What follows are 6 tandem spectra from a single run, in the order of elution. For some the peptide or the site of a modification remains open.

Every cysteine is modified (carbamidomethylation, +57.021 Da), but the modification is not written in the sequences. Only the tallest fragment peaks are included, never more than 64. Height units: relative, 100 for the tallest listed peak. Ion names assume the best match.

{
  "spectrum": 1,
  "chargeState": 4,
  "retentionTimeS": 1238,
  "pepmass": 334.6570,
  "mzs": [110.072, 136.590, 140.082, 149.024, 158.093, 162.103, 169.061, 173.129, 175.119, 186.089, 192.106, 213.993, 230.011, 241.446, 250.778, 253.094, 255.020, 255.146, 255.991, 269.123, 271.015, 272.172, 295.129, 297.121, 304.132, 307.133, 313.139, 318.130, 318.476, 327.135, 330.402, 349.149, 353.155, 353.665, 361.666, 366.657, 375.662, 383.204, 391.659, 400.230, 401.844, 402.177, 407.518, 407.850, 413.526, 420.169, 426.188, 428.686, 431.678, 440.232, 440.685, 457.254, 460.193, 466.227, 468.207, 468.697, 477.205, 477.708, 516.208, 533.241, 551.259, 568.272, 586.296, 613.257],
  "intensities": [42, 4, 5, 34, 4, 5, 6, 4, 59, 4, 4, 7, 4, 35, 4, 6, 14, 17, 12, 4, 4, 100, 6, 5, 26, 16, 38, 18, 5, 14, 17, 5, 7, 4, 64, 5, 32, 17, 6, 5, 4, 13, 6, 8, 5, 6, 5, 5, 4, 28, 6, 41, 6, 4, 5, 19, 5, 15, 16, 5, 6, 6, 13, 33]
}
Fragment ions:
m/z 175.119: y1+ +R
m/z 272.172: y2+ +P
m/z 136.590: y2++
m/z 400.230: y3+ +Q
m/z 457.254: y4+ +G
m/z 586.296: y5+ +E
m/z 477.205: y8++ +DDH
m/z 318.476: y8+++
m/z 413.526: y10+++ +ER
m/z 383.204: b3+ +PER
m/z 192.106: b3++
m/z 613.257: b5+ +DD
m/z 307.133: b5++
m/z 375.662: b6++ +H
m/z 250.778: b6+++
m/z 468.697: b8++ +EG
m/z 158.093: y1-NH3+
m/z 255.146: y2-NH3+
m/z 353.665: y6-NH3++
m/z 468.207: y8-H2O++
m/z 366.657: b6-H2O++
m/z 330.402: precursor-NH3++++
m/z 186.089: internal GQ
m/z 253.094: internal DH
m/z 516.208: internal ERDD
m/z 110.072: Imm-H
ID: PERDDHEGQPR - very strong
Observed mass: 1334.599 Da | Order not fixed by the main ion series: E2-R3

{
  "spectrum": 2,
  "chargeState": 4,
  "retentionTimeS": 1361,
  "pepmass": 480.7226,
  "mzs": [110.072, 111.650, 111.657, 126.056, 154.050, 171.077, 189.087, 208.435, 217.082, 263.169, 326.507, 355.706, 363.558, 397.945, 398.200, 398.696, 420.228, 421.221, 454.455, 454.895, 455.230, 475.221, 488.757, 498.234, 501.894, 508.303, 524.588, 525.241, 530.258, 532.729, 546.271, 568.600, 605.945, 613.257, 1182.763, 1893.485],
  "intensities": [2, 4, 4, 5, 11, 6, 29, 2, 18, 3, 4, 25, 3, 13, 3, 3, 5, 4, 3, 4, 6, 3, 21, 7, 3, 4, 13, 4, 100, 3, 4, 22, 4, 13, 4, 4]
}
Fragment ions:
m/z 263.169: y4++
m/z 355.706: y6++ +GQ
m/z 420.228: y7++ +E
m/z 488.757: y8++ +H
m/z 546.271: y9++ +D
m/z 454.895: y11+++ +RD
m/z 530.258: y13+++ +PE
m/z 397.945: y13++++
m/z 568.600: y14+++ +D
m/z 217.082: b2+ +SE
m/z 508.303: y4-NH3+
m/z 189.087: a2+
m/z 498.234: internal DPER
m/z 613.257: internal PERDD
m/z 110.072: Imm-H
m/z 398.200: y13++++ 13C
m/z 455.230: y11+++ 13C
ID: SEDPERDDHEGQPRPR - very strong
Observed mass: 1918.861 Da | Order not fixed by the main ion series: S1-E2, P4-E5, R6-D7, G11-Q12, P13-R16

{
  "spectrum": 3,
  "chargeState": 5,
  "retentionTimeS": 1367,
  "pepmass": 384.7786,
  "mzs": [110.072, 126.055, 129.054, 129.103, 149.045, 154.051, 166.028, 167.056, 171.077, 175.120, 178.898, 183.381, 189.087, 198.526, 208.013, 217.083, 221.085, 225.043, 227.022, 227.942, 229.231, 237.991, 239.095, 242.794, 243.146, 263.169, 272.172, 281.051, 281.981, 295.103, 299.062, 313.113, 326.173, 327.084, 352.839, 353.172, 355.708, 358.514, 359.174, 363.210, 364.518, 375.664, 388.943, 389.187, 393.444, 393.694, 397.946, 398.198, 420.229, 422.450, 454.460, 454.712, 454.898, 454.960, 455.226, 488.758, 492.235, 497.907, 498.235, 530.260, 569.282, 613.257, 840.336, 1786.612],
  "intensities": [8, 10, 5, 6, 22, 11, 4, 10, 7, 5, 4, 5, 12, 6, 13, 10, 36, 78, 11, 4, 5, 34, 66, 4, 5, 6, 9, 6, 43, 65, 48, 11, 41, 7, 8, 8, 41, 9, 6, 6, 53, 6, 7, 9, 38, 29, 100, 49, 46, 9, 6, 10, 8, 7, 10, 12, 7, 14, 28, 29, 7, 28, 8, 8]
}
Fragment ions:
m/z 175.120: y1+ +R
m/z 272.172: y2+ +P
m/z 263.169: y4++ +PR
m/z 355.708: y6++ +GQ
m/z 420.229: y7++ +E
m/z 488.758: y8++ +H
m/z 326.173: y8+++
m/z 364.518: y9+++ +D
m/z 454.898: y11+++ +RD
m/z 497.907: y12+++ +E
m/z 530.260: y13+++ +P
m/z 217.083: b2+ +SE
m/z 189.087: a2+
m/z 498.235: internal DPER
m/z 613.257: internal PERDD
m/z 110.072: Imm-H
ID: SEDPERDDHEGQPRPR - very strong
Observed mass: 1918.857 Da | Order not fixed by the main ion series: S1-E2, R6-D7, G11-Q12, P13-R14

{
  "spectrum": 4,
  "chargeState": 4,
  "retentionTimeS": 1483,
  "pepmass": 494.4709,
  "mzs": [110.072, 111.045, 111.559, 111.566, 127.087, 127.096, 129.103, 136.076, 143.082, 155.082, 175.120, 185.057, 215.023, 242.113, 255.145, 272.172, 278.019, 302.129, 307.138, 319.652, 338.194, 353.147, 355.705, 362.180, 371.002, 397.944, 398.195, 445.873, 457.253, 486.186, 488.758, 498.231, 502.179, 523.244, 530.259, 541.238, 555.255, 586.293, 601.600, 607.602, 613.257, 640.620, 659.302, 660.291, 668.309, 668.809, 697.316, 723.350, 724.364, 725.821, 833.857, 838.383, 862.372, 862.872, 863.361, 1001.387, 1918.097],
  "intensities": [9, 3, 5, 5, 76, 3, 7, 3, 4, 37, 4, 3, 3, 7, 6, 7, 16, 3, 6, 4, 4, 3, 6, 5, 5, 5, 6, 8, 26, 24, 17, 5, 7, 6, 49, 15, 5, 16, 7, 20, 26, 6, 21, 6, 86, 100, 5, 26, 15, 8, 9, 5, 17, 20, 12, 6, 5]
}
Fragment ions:
m/z 175.120: y1+ +R
m/z 272.172: y2+ +P
m/z 457.253: y4+ +GQ
m/z 586.293: y5+ +E
m/z 723.350: y6+ +H
m/z 362.180: y6++
m/z 838.383: y7+ +D
m/z 555.255: y9++ +RD
m/z 668.309: y11++ +PE
m/z 445.873: y11+++
m/z 725.821: y12++ +D
m/z 833.857: y14++ +SE
m/z 862.372: y15++ +G
m/z 607.602: y16+++ +P
m/z 155.082: b2+ +GP
m/z 255.145: y2-NH3+
m/z 659.302: y11-H2O++
m/z 127.087: a2+
m/z 242.113: internal PGS
m/z 486.186: internal PGSED
m/z 498.231: internal DPER
m/z 613.257: internal PERDD
m/z 110.072: Imm-H
m/z 668.809: y11++ 13C
m/z 862.872: y15++ 13C
ID: GPPGSEDPERDDHEGQPR - very strong
Observed mass: 1973.854 Da | Order not fixed by the main ion series: G1-P2, S5-E6, P8-E9, R10-D11, G15-Q16

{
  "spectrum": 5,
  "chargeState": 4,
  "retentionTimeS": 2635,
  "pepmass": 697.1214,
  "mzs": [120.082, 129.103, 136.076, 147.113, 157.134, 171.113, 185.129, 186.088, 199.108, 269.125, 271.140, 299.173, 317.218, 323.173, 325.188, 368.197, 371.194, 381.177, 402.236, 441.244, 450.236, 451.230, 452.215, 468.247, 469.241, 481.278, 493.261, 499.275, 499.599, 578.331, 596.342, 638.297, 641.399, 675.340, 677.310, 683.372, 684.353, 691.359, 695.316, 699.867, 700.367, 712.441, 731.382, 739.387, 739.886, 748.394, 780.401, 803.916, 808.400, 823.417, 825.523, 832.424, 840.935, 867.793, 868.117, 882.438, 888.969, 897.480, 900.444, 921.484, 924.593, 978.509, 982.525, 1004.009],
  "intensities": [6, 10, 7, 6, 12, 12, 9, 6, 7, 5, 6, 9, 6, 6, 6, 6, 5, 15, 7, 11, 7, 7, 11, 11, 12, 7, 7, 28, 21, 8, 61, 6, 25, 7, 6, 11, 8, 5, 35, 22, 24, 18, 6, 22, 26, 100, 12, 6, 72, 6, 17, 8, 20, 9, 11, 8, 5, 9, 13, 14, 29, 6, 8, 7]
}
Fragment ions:
m/z 147.113: y1+ +K
m/z 402.236: y4+ +PSA
m/z 596.342: y6+ +PP
m/z 683.372: y7+ +S
m/z 699.867: y13++
m/z 748.394: y14++ +P
m/z 840.935: y16++ +GQ
m/z 897.480: y17++ +L
m/z 982.525: y19++ +GI
m/z 867.793: y25+++
m/z 185.129: b2+ +LA
m/z 129.103: y1-H2O+
m/z 481.278: y5-H2O+
m/z 578.331: y6-H2O+
m/z 691.359: y13-NH3++
m/z 739.387: y14-H2O++
m/z 739.886: y14-NH3++
m/z 803.916: y15-NH3++
m/z 832.424: y16-NH3++
m/z 888.969: y17-NH3++
m/z 157.134: a2+
m/z 299.173: internal LGQ
m/z 323.173: internal QPP
m/z 381.177: internal PPGE
m/z 450.236: internal PPPSA
m/z 452.215: internal PPGEA
m/z 638.297: internal PPGEAW
m/z 700.367: y13++ 13C
ID: LAPPGEAWGILGQPPNRPNHSPPPSAK - strong
Observed mass: 2784.456 Da | Order not fixed by the main ion series: L1-A2, P3-W8, G9-I10, G12-Q13, P15-H20, P24-A26

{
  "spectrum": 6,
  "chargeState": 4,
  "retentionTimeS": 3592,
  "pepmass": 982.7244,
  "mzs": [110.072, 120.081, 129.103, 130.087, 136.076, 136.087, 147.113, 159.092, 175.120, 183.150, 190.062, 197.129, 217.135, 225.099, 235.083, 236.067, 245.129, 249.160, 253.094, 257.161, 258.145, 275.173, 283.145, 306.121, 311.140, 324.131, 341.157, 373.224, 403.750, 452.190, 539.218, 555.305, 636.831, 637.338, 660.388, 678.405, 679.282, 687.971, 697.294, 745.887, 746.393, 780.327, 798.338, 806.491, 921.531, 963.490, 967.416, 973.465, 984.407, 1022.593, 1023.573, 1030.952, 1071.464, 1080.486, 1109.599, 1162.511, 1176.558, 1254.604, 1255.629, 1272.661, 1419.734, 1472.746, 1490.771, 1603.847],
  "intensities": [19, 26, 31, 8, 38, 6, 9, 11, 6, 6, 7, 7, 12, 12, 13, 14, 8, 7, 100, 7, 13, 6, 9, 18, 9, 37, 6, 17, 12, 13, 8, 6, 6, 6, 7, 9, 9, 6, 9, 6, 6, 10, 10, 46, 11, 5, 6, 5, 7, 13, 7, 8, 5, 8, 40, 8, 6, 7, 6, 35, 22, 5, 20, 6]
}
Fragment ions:
m/z 147.113: y1+ +K
m/z 275.173: y2+ +Q
m/z 806.491: y6+
m/z 403.750: y6++
m/z 921.531: y7+ +D
m/z 1109.599: y9+ +ST
m/z 555.305: y9++
m/z 1272.661: y10+ +Y
m/z 636.831: y10++
m/z 1419.734: y11+ +F
m/z 1490.771: y12+ +A
m/z 745.887: y12++
m/z 1603.847: y13+ +I
m/z 1254.604: b22++
m/z 129.103: y1-H2O+
m/z 130.087: y1-NH3+
m/z 257.161: y2-H2O+
m/z 258.145: y2-NH3+
m/z 1255.629: y10-NH3+
m/z 1472.746: y12-H2O+
m/z 217.135: internal PF-CO
m/z 245.129: internal PF
m/z 283.145: internal FY-CO
m/z 311.140: internal FY
m/z 373.224: internal PFK
m/z 110.072: Imm-H
m/z 120.081: Imm-F
m/z 136.076: Imm-Y
m/z 159.092: Imm-W
m/z 637.338: y10++ 13C
m/z 746.393: y12++ 13C
ID: HAQSSATWSCSQPFKVVCVYIAFYSTDYRLVQK via the M+1 peak - weak; or HAQ[Deamidated]SSATWSCSQPFKVVCVYIAFYSTDYRLVQK - very weak; or HAQSSATWSCSQ[Deamidated]PFKVVCVYIAFYSTDYRLVQK - very weak
Observed mass: 3926.868 Da (M+1 peak)

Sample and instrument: The biological material was derived from Homo sapiens. These are HCD spectra.